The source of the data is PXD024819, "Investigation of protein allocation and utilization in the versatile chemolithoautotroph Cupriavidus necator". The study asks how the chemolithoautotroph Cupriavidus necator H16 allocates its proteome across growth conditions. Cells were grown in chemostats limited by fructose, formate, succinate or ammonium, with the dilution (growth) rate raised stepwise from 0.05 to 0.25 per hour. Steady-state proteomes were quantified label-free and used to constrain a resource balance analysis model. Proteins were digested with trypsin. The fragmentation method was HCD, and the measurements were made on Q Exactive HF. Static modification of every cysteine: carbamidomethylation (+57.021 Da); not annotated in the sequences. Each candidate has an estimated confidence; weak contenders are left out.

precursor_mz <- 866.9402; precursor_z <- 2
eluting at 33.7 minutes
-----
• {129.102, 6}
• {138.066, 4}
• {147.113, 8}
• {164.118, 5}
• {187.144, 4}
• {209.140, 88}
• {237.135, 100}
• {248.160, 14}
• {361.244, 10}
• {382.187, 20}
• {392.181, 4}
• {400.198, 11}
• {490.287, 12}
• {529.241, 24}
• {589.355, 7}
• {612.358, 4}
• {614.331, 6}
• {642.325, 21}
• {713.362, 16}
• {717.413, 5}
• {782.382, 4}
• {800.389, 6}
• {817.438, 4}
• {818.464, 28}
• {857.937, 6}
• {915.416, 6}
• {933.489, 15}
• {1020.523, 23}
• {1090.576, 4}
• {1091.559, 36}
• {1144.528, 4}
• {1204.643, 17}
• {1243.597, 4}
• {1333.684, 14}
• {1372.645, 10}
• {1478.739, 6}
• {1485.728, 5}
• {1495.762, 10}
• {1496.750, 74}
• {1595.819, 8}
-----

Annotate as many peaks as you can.
147.113 (y1), 248.160 (y2), 361.244 (y3), 490.287 (y4), 589.355 (y5), 717.413 (y6), 818.464 (y7), 933.489 (y8), 1020.523 (y9), 1091.559 (y10), 1204.643 (y11), 1333.684 (y12), 1496.750 (y13), 1595.819 (y14), 237.135 (b2), 400.198 (b3), 529.241 (b4), 642.325 (b5), 713.362 (b6), 800.389 (b7), 915.416 (b8), 1144.528 (b10), 1243.597 (b11), 1372.645 (b12), 1485.728 (b13), 129.102 (y1-H2O), 1478.739 (y13-H2O), 382.187 (b3-H2O), 782.382 (b7-H2O), 209.140 (a2), 614.331 (a5), 857.937 (p-H2O++), 392.181 (int(VYE))

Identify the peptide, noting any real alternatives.
HVYEIASN[Deamidated]TQVELTK [near certain, 99%]

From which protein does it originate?
Phasin (PHA-granule associated protein) (phaP3, Q0K9Q2), residues 86 to 100.

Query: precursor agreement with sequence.
Since the calculated m/z is 866.9412, the error works out to -1.2 ppm.

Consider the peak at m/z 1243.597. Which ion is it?
You are looking at b11 at m/z 1243.597, which corresponds to the first 11 residues (HVYEIASNTQV), charge 1+.

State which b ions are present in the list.
b2, b3, b4, b5, b6, b7, b8, b10, b11, b12 and b13.